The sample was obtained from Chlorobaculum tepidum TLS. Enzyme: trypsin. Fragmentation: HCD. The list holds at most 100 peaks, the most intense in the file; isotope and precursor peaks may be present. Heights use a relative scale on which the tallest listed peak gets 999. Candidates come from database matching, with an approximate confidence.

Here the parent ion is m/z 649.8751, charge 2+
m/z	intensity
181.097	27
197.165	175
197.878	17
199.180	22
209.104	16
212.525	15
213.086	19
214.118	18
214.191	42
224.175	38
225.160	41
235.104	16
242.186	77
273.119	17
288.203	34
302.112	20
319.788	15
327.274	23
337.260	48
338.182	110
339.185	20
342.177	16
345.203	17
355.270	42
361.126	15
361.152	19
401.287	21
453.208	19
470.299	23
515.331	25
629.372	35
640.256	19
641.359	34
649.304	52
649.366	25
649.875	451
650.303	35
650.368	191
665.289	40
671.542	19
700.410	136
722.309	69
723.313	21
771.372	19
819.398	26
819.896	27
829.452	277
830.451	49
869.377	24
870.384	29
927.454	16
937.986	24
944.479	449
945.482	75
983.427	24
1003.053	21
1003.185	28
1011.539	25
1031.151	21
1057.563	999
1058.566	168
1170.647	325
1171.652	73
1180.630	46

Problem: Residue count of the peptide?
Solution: The peptide has 11 residues.

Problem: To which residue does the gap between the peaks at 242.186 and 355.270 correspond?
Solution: The spacing of 113.084 matches leucine or isoleucine (L/I), whose residue mass is 113.084.

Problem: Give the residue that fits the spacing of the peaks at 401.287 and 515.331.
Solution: Here the gap is 114.044, a match for asparagine (N) with its residue mass of 114.043.

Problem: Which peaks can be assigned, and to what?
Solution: {"288.20": "y2", "401.29": "y3", "515.33": "y4", "629.37": "y5", "700.41": "y6", "829.45": "y7", "944.48": "y8", "1057.56": "y9", "1170.65": "y10", "242.19": "b2", "355.27": "b3", "470.30": "b4", "1011.54": "b9", "927.45": "y8-17", "224.18": "b2-18", "225.16": "b2-17", "337.26": "b3-18", "214.19": "a2", "327.27": "a3", "641.36": "precursor-17^2", "649.88": "precursor^2", "342.18": "NNI internal", "830.45": "y7 M+1", "945.48": "y8 M+1", "1058.57": "y9 M+1", "1171.65": "y10 M+1"}

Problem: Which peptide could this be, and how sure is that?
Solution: KILDEANNIIR 0.99